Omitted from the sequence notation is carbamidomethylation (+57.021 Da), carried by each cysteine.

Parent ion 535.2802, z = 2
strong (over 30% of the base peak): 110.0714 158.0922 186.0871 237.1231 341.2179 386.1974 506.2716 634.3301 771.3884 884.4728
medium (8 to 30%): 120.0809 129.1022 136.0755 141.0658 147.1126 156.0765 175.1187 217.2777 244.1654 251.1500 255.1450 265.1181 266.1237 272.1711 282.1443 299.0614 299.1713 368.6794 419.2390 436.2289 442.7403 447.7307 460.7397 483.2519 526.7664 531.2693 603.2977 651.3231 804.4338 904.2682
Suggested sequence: NALHQSFPR
Certainty: 0.99
Molecular formula: C47H72N16O13
Monoisotopic mass: 1068.5465 Da
Mass error: -0.6 ppm
Explained intensity: 65%
Bonds covered: 7 of 8
Protein: Predicted importin 9 (A0A0F7SGH0)
Location: 269-277
Organism: Phaffia rhodozyma
Order not shown by the fragments: N1-A2
Fragment matches: 110.0714: imm. H; 120.0809: imm. F; 158.0922: a2; 175.1187: y1; 186.0871: b2; 251.1500: int. LH; 255.1450: y2-NH3; 266.1237: int. HQ; 272.1711: y2; 282.1443: b3-NH3; 299.1713: b3; 386.1974: y6++; 419.2390: y3; 436.2289: b4; 442.7403: y7++; 506.2716: y4; 526.7664: parent-NH3++; 634.3301: y5; 651.3231: b6; 771.3884: y6; 884.4728: y7

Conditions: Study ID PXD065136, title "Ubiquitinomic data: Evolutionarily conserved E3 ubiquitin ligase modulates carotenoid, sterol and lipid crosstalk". Species: Phaffia rhodozyma. Sample conditions: strain: CBS 6938; material: cells; time: 12 h culture; extract: K-ε-GG ubiquitin remnant peptide enrichment. Proteolytic enzyme: trypsin. Tandem mass spectra were obtained on Q Exactive HF-X by means of HCD fragmentation.